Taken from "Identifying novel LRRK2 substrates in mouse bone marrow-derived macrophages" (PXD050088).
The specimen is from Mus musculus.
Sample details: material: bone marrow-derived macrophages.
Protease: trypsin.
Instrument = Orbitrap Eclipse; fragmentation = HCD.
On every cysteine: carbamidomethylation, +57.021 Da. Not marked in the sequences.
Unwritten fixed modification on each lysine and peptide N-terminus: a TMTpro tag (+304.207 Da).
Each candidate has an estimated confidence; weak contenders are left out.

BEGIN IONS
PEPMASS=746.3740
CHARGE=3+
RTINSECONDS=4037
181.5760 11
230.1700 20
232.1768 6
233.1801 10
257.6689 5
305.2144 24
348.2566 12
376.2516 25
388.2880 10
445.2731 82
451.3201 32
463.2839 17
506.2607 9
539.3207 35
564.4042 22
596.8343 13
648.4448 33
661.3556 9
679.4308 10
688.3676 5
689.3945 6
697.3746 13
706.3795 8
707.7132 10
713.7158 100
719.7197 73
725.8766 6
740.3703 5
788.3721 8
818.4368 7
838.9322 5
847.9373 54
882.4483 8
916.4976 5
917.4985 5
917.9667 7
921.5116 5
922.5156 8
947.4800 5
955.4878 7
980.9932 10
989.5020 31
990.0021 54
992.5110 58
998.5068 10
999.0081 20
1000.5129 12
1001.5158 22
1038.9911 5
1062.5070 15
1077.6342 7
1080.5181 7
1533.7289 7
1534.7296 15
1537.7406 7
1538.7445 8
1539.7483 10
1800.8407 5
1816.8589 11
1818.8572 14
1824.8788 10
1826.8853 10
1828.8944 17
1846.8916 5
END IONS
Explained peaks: 305.21: cleaved tag, 348.26: a1, 376.25: b1, 445.27: b2-H3PO4, 451.32: y1, 539.32: y6++, 564.40: y2, 596.83: y7++, 661.36: y8++, 679.43: y3, 689.39: b4-H3PO4, 713.72: prec-H3PO4+++, 725.88: y9++, 740.37: prec-H2O+++, 788.37: b11-H3PO4++, 818.44: b5-H3PO4, 838.93: y11-H2O++, 847.94: y11++, 882.45: y12-H3PO4++, 947.48: b6-H3PO4, 1062.51: b7-H3PO4, 1077.63: y6
Peptide call: AS(ph)PFEEDQNRDLK
Reliability: high
PTMs: phosphorylation on S2
Formula: C81[13C]14H152N21[15N]4O34P
Calculated mass: 2236.1022 Da
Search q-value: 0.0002
Neutral mass: 2236.100 Da